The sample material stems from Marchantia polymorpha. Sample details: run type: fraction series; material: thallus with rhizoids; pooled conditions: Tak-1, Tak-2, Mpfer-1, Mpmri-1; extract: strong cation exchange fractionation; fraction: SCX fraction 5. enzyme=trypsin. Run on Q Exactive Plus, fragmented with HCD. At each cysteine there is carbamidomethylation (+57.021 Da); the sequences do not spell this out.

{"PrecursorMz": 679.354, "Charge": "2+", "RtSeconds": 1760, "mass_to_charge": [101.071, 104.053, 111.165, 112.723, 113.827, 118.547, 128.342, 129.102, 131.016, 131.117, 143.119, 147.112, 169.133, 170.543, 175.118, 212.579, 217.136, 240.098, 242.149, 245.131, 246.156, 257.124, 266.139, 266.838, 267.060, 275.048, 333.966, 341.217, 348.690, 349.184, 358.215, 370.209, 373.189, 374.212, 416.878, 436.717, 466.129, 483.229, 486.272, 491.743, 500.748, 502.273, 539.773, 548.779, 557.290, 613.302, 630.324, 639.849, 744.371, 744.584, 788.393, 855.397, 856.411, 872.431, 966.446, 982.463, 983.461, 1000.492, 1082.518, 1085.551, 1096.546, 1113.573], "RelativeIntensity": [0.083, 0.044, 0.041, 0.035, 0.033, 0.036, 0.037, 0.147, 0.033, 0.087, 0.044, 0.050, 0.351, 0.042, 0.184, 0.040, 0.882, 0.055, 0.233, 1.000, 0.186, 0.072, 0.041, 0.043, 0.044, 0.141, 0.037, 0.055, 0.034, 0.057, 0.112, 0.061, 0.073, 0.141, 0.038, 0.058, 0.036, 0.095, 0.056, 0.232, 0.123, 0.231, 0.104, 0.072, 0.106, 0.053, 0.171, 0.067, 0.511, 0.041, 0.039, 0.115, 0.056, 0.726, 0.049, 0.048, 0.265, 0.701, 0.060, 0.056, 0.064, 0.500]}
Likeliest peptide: IMIQQNQQQAR (99%)
Calculated monoisotopic mass: 1356.6932 Da
Matched intensity: 74%
Bond coverage: 9 of 10
Peak assignments:
175.118  y1
246.156  y2
374.212  y3
502.273  y4
630.324  y5
744.371  y6
872.431  y7
436.717  y7^2+
1000.492  y8
500.748  y8^2+
1113.573  y9
557.290  y9^2+
245.131  b2
358.215  b3
486.272  b4
613.302  y5-17
855.397  y7-17
983.461  y8-17
1096.546  y9-17
548.779  y9-17^2+
217.136  a2
242.149  internal-IQ
257.124  internal-QQ
370.209  internal-IQQ
373.189  internal-MIQ
101.071  immonium Q
104.053  immonium M